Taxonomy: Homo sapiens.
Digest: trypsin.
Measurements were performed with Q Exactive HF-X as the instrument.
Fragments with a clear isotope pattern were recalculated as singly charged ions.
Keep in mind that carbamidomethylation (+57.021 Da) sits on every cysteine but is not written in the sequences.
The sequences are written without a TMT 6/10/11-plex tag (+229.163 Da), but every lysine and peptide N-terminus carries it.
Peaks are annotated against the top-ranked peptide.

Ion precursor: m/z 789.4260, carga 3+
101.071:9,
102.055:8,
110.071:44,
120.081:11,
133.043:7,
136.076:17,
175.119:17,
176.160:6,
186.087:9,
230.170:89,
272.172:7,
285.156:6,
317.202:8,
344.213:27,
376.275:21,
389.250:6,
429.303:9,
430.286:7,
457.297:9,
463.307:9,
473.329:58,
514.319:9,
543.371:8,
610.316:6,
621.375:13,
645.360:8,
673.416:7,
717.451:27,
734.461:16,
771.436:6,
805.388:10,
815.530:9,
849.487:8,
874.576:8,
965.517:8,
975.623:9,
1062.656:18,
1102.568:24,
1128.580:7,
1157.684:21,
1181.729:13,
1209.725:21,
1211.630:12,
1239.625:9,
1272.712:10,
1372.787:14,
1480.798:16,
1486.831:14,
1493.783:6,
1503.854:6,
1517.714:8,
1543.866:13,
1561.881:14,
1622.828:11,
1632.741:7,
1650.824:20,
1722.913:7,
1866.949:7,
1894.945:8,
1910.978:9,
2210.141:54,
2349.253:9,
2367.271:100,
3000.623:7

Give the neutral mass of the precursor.
2365.256 Da; that is (m/z − 1.00728) times 3.

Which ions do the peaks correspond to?
y(1) = 376.275, y(2) = 473.329, y(4) = 717.451, y(9) = 1561.881, b(1) = 344.213, b(2) = 457.297, b(3) = 514.319, b(4) = 645.360, b(5) = 805.388, y(9)-H2O = 1543.866, a(2) = 429.303, immonium E = 102.055, immonium F = 120.081, immonium C(cam) = 133.043, cleaved tag = 230.170

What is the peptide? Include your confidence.
NIGMCPTCKEPFPK (confidence 0.99)

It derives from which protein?
TRAF-type zinc finger domain-containing protein 1 (TRAFD1, O14545), residues 35 to 48.